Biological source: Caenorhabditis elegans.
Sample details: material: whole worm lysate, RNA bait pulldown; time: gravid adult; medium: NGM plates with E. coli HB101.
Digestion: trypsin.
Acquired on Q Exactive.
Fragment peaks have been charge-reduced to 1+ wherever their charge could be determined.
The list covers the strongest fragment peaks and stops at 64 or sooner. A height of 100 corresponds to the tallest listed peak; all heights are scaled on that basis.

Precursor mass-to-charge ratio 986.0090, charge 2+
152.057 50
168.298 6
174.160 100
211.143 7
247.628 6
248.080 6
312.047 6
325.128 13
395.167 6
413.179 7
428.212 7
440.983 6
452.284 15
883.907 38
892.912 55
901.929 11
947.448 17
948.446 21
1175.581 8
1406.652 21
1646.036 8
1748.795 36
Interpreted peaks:
m/z 947.448: y9
m/z 1406.652: y14
m/z 452.284: b5
Best match: GAPIIIADSSVPESDLAGMK
Match confidence: 60%
Also possible: none found
Neutral mass: 1970.003 Da